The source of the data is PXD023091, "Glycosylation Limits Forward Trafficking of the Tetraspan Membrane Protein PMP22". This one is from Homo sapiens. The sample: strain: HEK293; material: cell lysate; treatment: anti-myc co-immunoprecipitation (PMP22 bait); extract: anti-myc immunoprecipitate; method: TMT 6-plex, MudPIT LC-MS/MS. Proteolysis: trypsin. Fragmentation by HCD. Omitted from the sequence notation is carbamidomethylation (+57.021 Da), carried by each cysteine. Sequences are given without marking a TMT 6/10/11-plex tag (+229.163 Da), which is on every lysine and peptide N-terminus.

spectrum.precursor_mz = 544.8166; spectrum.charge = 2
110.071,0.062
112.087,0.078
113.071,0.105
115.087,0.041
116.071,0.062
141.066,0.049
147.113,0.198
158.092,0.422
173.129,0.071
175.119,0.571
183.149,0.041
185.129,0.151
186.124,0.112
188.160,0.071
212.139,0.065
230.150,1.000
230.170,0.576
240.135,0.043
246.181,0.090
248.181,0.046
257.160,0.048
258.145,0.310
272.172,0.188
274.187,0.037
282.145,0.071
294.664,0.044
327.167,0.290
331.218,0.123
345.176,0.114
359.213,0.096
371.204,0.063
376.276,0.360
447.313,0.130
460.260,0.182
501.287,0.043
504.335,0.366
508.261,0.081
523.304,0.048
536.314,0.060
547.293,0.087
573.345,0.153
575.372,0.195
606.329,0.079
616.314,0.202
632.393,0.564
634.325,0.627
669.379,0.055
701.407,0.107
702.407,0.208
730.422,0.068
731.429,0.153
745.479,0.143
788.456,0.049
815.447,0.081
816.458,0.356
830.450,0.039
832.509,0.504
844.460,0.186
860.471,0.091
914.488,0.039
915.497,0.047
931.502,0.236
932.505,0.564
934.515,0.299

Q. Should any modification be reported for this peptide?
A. The answer is no.

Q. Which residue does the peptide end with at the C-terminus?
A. Arginine, written R.

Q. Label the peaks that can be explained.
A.
m/z 175.119: y1
m/z 274.187: y2
m/z 730.422: y6
m/z 359.213: b1
m/z 460.260: b2
m/z 573.345: b3
m/z 701.407: b4
m/z 815.447: b5
m/z 158.092: y1-17
m/z 257.160: y2-17
m/z 371.204: y3-17
m/z 331.218: a1
m/z 112.087: imm R-17
m/z 230.170: cleaved tag

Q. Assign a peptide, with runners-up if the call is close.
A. ETLQNVR
Probability correct: 99%
Other candidates: n/a